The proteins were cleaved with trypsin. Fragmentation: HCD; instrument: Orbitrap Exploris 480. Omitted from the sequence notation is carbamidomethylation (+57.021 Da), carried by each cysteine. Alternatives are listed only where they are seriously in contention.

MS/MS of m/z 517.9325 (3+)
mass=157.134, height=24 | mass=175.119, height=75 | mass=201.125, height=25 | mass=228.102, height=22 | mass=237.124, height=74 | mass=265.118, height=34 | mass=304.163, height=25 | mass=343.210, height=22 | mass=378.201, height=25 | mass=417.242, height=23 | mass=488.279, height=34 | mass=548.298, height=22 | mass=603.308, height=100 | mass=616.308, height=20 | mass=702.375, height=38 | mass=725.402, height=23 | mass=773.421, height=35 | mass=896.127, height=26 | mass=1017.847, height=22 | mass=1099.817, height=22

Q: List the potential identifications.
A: TYLAVACAVDALER
Match probability: 99%

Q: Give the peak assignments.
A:
  175.12 y1
  304.16 y2
  417.24 y3
  488.28 y4
  603.31 y5
  702.38 y6
  773.42 y7
  265.12 b2
  378.20 b3
  548.30 b5
  237.12 a2

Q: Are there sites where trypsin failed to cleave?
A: Zero missed sites.

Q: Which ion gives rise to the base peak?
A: The m/z 603.308 peak is y5, meaning the last 5 residues (DALER), charge 1+.

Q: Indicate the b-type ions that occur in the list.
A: b2, b3 and b5.

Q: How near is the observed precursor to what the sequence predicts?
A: The error is -0.4 ppm, given a calculated m/z of 517.9327.